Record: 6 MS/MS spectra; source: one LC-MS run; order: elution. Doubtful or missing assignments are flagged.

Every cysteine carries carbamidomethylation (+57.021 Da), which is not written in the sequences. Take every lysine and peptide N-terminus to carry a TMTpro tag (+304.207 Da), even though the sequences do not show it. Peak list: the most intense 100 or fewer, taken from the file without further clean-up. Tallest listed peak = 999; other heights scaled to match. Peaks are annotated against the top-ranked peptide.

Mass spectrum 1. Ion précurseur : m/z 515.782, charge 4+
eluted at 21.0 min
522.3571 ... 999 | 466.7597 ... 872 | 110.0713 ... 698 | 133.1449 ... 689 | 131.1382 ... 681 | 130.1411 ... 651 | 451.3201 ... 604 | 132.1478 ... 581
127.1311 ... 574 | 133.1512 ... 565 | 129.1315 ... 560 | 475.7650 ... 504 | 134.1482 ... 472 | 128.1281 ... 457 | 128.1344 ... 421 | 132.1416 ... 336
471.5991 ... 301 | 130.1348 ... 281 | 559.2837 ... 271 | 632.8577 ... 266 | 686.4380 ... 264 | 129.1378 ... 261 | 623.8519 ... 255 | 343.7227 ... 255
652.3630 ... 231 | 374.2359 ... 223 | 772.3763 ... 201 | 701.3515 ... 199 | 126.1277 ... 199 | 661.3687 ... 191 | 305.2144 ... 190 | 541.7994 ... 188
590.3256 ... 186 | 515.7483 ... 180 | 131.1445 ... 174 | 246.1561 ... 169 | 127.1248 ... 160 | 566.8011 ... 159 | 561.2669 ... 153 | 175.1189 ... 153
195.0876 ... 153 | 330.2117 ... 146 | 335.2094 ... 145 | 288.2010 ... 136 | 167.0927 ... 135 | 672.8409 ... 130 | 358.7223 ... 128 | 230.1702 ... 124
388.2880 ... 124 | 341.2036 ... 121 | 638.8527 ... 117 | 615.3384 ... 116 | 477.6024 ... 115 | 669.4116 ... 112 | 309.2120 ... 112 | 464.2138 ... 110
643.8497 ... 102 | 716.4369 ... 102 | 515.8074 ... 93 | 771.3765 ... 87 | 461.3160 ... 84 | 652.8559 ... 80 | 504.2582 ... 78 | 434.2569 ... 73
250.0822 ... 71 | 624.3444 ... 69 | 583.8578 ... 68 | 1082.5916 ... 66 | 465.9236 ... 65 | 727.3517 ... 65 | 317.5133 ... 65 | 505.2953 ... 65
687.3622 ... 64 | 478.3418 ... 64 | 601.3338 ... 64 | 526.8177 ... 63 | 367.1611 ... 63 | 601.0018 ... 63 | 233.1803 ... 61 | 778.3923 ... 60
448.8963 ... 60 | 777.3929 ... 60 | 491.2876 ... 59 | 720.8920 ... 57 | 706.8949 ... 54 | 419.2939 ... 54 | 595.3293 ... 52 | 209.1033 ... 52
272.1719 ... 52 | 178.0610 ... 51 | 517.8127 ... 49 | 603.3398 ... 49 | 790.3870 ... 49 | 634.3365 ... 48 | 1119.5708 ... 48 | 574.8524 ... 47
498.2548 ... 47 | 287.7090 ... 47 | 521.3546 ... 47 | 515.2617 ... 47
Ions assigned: 451.3201 [y1 +K]; 522.3571 [y2 +A]; 330.2117 [y3^2 +H]; 716.4369 [y4 +G]; 358.7223 [y4^2]; 1082.5916 [y8]; 541.7994 [y8^2]; 590.3256 [y9^2 +P]; 638.8527 [y10^2 +P]; 461.3160 [b1 +R]; 309.2120 [b2^2 +R]; 566.8011 [b7^2]; 672.8409 [b9^2 +PD]; 448.8963 [b9^3]; 701.3515 [b10^2 +G]; 686.4380 [b3-H3PO4]; 343.7227 [b3-H3PO4^2]; 517.8127 [b7-H3PO4^2]; 623.8519 [b9-H3PO4^2]; 652.3630 [b10-H3PO4^2]; 720.8920 [b11-H3PO4^2]; 491.2876 [parent-H3PO4^4]; 167.0927 [int(GH-CO)]; 195.0876 [int(GH)]; 209.1033 [int(HA)]; 367.1611 [int(PGPD)]; 464.2138 [int(PPGPD)]; 561.2669 [int(PPPGPD)]; 110.0713 [H immonium]; 305.2144 [cleaved tag]; 126.1277 [reporter]; 127.1248 [reporter]; 127.1311 [reporter]; 128.1281 [reporter]; 128.1344 [reporter]; 129.1315 [reporter]; 129.1378 [reporter]; 130.1348 [reporter]; 130.1411 [reporter]; 131.1382 [reporter]; 131.1445 [reporter]; 132.1416 [reporter]; 132.1478 [reporter]; 133.1449 [reporter]; 133.1512 [reporter]; 134.1482 [reporter]
Candidate: RRS(ph)PPPGPDGHAK - firm

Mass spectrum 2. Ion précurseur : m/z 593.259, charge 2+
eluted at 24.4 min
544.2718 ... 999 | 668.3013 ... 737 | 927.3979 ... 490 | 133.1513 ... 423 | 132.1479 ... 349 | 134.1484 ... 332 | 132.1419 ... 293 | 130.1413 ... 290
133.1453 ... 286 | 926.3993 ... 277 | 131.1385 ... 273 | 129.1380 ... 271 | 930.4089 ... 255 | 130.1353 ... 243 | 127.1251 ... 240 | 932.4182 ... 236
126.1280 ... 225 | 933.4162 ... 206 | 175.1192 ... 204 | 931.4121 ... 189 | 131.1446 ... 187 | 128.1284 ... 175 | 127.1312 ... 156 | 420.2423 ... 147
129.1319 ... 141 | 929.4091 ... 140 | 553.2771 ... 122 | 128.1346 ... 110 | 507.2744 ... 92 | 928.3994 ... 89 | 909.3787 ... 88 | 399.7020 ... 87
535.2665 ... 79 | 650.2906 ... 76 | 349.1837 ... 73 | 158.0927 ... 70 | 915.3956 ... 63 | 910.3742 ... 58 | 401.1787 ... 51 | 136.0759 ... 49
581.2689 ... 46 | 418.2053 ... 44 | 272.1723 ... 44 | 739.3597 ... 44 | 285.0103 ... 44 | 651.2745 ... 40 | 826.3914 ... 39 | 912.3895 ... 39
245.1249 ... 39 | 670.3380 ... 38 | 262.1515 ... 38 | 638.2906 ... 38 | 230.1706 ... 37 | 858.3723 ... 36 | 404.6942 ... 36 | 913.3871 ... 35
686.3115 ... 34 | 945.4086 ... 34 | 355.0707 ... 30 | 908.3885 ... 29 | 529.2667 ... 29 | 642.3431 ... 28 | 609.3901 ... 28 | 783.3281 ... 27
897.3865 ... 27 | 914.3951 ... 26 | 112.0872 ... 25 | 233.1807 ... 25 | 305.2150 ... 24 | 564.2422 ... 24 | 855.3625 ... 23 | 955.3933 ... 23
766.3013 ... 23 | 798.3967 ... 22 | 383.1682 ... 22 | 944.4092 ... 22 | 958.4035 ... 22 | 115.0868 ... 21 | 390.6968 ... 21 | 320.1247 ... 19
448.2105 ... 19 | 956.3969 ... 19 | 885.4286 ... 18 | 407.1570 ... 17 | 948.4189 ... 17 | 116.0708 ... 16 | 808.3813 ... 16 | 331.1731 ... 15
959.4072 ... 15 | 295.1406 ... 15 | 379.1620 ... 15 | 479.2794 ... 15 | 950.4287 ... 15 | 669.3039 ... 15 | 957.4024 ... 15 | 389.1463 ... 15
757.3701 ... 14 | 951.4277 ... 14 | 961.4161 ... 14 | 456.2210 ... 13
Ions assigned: 175.1192 [y1 +R]; 262.1515 [y2 +S]; 349.1837 [y3 +S]; 420.2423 [b1 +D]; 507.2744 [b2 +S]; 670.3380 [b3 +Y]; 158.0927 [y1-NH3]; 245.1249 [y2-NH3]; 331.1731 [y3-H2O]; 418.2053 [y4-H3PO4]; 581.2689 [y5-H3PO4]; 668.3013 [y6-H3PO4]; 739.3597 [b4-H3PO4]; 826.3914 [b5-H3PO4]; 479.2794 [a2]; 642.3431 [a3]; 544.2718 [parent-H3PO4^2]; 112.0872 [R-NH3 immonium]; 136.0759 [Y immonium]; 305.2150 [cleaved tag]; 126.1280 [reporter]; 127.1251 [reporter]; 127.1312 [reporter]; 128.1284 [reporter]; 128.1346 [reporter]; 129.1319 [reporter]; 129.1380 [reporter]; 130.1353 [reporter]; 130.1413 [reporter]; 131.1385 [reporter]; 131.1446 [reporter]; 132.1419 [reporter]; 132.1479 [reporter]; 133.1453 [reporter]; 133.1513 [reporter]; 134.1484 [reporter]; 669.3039 [y6-H3PO4 iso1]
Candidate: DSYS(ph)SSR - good

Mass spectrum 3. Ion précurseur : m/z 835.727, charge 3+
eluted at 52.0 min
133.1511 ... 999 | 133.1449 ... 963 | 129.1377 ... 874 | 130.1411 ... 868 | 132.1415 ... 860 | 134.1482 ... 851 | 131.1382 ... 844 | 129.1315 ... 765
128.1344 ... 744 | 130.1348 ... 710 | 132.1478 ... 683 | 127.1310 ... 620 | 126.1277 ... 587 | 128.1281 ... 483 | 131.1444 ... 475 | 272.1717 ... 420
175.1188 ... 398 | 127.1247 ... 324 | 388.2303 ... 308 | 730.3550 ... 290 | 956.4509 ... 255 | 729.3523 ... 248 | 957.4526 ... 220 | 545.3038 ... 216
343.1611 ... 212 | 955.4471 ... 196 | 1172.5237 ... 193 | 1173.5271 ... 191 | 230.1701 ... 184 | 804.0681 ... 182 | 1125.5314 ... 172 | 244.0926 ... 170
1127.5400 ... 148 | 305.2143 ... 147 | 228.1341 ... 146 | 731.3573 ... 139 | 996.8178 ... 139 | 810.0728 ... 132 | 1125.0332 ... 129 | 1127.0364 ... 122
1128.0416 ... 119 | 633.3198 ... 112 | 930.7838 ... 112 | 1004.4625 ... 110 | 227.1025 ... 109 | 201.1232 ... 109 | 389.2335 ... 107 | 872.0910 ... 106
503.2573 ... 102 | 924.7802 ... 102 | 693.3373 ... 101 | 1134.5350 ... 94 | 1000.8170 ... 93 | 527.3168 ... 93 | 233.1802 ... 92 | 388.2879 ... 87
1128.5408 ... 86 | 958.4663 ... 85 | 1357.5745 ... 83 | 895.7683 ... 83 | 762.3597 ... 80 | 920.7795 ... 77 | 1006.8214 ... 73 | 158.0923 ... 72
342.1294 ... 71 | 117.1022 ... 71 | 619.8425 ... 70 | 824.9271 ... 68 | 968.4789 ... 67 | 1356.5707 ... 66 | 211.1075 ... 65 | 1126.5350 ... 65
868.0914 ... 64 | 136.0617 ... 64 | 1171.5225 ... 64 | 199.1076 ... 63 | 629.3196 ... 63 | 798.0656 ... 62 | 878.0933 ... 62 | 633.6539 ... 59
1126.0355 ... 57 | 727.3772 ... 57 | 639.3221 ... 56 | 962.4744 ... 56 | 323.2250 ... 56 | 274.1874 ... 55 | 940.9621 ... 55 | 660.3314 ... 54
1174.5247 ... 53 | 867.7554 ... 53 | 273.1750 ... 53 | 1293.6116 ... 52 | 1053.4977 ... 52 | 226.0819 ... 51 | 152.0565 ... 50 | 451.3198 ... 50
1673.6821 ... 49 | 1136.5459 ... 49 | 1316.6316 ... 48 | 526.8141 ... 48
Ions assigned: 175.1188 [y1 +R]; 274.1874 [y2 +V]; 388.2303 [y3 +N]; 503.2573 [y4 +D]; 729.3523 [y6 +PE]; 955.4471 [y8 +PE]; 1171.5225 [y10 +SE]; 526.8141 [b4^2]; 158.0923 [y1-NH3]; 1316.6316 [b6-H2O]; 305.2143 [cleaved tag]; 126.1277 [reporter]; 127.1247 [reporter]; 127.1310 [reporter]; 128.1281 [reporter]; 128.1344 [reporter]; 129.1315 [reporter]; 129.1377 [reporter]; 130.1348 [reporter]; 130.1411 [reporter]; 131.1382 [reporter]; 131.1444 [reporter]; 132.1415 [reporter]; 132.1478 [reporter]; 133.1449 [reporter]; 133.1511 [reporter]; 134.1482 [reporter]; 389.2335 [y3 iso1]
Candidate: KAEDS(ph)DSEPEPEDNVR - firm

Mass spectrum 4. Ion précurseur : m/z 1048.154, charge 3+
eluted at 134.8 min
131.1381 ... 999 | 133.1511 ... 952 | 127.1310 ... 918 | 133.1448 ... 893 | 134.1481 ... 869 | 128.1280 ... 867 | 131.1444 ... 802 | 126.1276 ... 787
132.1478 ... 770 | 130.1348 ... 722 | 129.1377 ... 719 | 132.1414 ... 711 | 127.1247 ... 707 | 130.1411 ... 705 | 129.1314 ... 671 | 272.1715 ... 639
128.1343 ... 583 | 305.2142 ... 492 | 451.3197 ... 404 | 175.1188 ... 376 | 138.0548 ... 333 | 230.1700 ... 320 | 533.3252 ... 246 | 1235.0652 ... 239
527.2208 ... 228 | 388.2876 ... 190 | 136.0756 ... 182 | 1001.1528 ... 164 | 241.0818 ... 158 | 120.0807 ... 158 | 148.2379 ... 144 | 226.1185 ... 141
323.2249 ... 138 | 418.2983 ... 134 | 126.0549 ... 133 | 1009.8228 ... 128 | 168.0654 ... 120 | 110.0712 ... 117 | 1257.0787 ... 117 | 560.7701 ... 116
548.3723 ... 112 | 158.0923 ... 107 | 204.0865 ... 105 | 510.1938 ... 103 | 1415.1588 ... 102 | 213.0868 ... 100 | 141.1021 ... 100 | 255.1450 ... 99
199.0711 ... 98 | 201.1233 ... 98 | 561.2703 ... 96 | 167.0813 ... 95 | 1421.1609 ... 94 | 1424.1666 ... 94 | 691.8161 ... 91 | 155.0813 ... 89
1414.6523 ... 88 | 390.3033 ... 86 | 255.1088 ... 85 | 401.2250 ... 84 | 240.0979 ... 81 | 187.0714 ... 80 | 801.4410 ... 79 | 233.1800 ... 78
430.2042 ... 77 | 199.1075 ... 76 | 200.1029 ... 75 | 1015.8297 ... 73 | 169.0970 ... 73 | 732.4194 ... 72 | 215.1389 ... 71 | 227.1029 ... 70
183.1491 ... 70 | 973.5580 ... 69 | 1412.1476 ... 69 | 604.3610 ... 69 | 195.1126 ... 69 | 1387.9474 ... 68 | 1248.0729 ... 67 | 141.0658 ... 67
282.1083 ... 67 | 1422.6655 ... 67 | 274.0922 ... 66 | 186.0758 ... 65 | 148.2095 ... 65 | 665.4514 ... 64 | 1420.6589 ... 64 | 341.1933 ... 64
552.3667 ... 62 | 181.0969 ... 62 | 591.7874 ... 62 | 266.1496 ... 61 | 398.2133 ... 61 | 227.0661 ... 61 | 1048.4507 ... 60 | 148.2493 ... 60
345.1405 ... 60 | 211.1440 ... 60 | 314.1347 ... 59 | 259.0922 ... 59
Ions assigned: 175.1188 [y1 +R]; 272.1715 [y2 +P]; 591.7874 [y10^2]; 418.2983 [b1 +L]; 533.3252 [b2 +D]; 604.3610 [b3 +A]; 732.4194 [b4 +Q]; 158.0923 [y1-NH3]; 255.1450 [y2-NH3]; 341.1933 [y3-H2O]; 801.4410 [b5-H3PO4]; 390.3033 [a1]; 345.1405 [int(SQE)]; 120.0807 [F immonium]; 136.0756 [Y immonium]; 305.2142 [cleaved tag]; 126.1276 [reporter]; 127.1247 [reporter]; 127.1310 [reporter]; 128.1280 [reporter]; 128.1343 [reporter]; 129.1314 [reporter]; 129.1377 [reporter]; 130.1348 [reporter]; 130.1411 [reporter]; 131.1381 [reporter]; 131.1444 [reporter]; 132.1414 [reporter]; 132.1478 [reporter]; 133.1448 [reporter]; 133.1511 [reporter]; 134.1481 [reporter]
Candidate: LDAQS(ph)LNLSQEDFDRYMSGQTSPR - tentative; else LDAQSLNLS(ph)QEDFDRYMSGQTSPR - speculative; else LDAQSLNLSQEDFDRYMSGQTS(ph)PR - speculative
The fragments leave the site open.

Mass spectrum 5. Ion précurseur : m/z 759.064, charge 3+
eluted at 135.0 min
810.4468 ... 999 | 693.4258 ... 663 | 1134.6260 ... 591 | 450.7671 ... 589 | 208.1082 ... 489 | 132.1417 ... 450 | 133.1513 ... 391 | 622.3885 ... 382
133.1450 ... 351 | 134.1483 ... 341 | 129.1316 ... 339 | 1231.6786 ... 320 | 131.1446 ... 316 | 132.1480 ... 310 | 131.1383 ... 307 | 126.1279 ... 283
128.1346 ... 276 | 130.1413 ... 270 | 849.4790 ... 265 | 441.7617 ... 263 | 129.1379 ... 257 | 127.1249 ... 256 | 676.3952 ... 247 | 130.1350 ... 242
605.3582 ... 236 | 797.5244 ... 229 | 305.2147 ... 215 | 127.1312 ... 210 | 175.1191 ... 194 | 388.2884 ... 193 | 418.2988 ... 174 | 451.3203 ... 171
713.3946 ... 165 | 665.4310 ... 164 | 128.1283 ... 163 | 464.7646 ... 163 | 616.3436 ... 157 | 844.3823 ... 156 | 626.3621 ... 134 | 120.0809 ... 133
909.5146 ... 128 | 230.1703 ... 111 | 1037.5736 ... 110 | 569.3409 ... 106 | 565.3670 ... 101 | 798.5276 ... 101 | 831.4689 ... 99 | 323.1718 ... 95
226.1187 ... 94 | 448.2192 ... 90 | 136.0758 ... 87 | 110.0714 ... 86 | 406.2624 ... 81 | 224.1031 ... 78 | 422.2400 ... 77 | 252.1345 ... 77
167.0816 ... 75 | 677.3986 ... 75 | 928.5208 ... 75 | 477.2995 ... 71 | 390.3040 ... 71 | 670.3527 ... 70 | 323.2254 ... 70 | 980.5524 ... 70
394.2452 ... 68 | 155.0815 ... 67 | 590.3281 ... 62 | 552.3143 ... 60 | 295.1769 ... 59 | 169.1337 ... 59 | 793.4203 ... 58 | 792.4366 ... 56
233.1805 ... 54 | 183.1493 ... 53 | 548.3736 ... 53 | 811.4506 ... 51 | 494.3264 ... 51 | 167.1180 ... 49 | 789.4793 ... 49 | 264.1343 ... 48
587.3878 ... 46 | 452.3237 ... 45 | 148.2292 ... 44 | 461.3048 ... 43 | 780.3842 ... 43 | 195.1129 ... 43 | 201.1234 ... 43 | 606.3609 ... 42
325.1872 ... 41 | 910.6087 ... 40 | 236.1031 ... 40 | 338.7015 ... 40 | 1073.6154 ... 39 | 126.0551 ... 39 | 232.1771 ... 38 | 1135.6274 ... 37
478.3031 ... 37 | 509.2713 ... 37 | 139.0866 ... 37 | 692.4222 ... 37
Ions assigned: 175.1191 [y1 +R]; 569.3409 [y5]; 626.3621 [y6 +G]; 713.3946 [y7 +S]; 810.4468 [y8 +P]; 909.5146 [y9 +V]; 980.5524 [y10 +A]; 1037.5736 [y11 +G]; 1134.6260 [y12 +P]; 1231.6786 [y13 +P]; 616.3436 [y13^2]; 418.2988 [b1 +L]; 565.3670 [b2 +F]; 622.3885 [b3 +G]; 693.4258 [b4 +A]; 552.3143 [y5-NH3]; 792.4366 [y8-H2O]; 793.4203 [y8-NH3]; 849.4790 [b6-H3PO4]; 390.3040 [a1]; 665.4310 [a4]; 155.0815 [int(PG)]; 167.1180 [int(PP-CO)]; 195.1129 [int(PP)]; 201.1234 [int(LS)]; 226.1187 [int(PGA)]; 252.1345 [int(PPG)]; 323.1718 [int(PPGA)]; 325.1872 [int(PGAV)]; 422.2400 [int(PPGAV)]; 509.2713 [int(PGAVPS)]; 120.0809 [F immonium]; 305.2147 [cleaved tag]; 126.1279 [reporter]; 127.1249 [reporter]; 127.1312 [reporter]; 128.1283 [reporter]; 128.1346 [reporter]; 129.1316 [reporter]; 129.1379 [reporter]; 130.1350 [reporter]; 130.1413 [reporter]; 131.1383 [reporter]; 131.1446 [reporter]; 132.1417 [reporter]; 132.1480 [reporter]; 133.1450 [reporter]; 133.1513 [reporter]; 134.1483 [reporter]; 811.4506 [y8 iso1]; 1135.6274 [y12 iso1]
Candidate: LFGASS(ph)PPPGAVPSGPPLSR - good; else LFGAS(ph)SPPPGAVPSGPPLSR - speculative
The fragments leave the site open.

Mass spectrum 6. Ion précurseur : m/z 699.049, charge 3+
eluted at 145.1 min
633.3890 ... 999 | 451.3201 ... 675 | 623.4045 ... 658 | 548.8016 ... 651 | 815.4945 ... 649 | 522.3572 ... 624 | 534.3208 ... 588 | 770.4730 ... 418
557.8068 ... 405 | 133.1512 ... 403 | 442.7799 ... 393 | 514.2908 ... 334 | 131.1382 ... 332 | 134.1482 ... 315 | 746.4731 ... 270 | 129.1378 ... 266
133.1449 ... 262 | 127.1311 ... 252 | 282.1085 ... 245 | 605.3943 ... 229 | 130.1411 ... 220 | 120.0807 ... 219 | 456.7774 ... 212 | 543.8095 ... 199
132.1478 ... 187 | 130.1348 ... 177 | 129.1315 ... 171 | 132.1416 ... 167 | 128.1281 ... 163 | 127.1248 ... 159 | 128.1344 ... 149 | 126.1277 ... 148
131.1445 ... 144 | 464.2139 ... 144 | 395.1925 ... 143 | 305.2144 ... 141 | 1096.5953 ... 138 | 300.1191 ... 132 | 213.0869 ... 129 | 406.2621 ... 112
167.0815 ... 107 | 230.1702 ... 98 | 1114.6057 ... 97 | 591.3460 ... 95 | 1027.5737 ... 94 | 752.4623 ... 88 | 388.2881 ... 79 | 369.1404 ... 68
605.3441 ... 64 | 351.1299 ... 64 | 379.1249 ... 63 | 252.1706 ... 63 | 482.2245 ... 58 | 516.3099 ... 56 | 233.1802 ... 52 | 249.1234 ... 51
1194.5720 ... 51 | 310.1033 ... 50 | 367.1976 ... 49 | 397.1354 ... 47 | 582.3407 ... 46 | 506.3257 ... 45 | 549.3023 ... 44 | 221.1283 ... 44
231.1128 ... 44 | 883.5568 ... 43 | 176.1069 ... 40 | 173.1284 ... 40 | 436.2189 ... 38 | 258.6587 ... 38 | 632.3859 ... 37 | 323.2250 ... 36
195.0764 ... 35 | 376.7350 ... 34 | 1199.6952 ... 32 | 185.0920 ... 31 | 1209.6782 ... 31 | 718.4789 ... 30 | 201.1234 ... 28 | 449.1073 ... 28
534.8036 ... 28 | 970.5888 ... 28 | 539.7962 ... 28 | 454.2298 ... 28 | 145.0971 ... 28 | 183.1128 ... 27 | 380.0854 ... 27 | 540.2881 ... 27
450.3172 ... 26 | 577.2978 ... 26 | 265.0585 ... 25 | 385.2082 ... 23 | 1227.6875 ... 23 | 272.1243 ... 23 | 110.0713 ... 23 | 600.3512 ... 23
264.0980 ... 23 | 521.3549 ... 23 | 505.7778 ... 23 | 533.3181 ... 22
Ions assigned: 451.3201 [y1 +K]; 522.3572 [y2 +A]; 623.4045 [y3 +T]; 770.4730 [y4 +F]; 883.5568 [y5 +L]; 970.5888 [y6 +S]; 406.2621 [b1 +T]; 534.3208 [b2 +Q]; 633.3890 [b3 +V]; 746.4731 [b4 +L]; 752.4623 [y4-H2O]; 376.7350 [y4-H2O^2]; 534.8036 [y7-NH3^2]; 516.3099 [b2-H2O]; 815.4945 [b5-H3PO4]; 1027.5737 [b7-H3PO4]; 1114.6057 [b8-H3PO4]; 1194.5720 [b8-H2O]; 1227.6875 [b9-H3PO4]; 506.3257 [a2]; 605.3943 [a3]; 718.4789 [a4]; 173.1284 [int(SL-CO)]; 183.1128 [int(SL-H2O)]; 185.0920 [int(PD-CO)]; 201.1234 [int(SL)]; 213.0869 [int(PD)]; 221.1283 [int(FT-CO)]; 231.1128 [int(FT-H2O)]; 249.1234 [int(FT)]; 265.0585 [int(S(ph)P)]; 282.1085 [int(PDS-H2O)]; 300.1191 [int(PDS)]; 380.0854 [int(S(ph)PD)]; 120.0807 [F immonium]; 305.2144 [cleaved tag]; 126.1277 [reporter]; 127.1248 [reporter]; 127.1311 [reporter]; 128.1281 [reporter]; 128.1344 [reporter]; 129.1315 [reporter]; 129.1378 [reporter]; 130.1348 [reporter]; 130.1411 [reporter]; 131.1382 [reporter]; 131.1445 [reporter]; 132.1416 [reporter]; 132.1478 [reporter]; 133.1449 [reporter]; 133.1512 [reporter]; 134.1482 [reporter]
Candidate: TQVLS(ph)PDSLFTAK - firm

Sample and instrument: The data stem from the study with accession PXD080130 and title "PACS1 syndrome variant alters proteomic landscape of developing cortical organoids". Organism: Homo sapiens. Sample details: material: cortical organoids. For digestion, trypsin was used. Instrument: Orbitrap Fusion Lumos, HCD.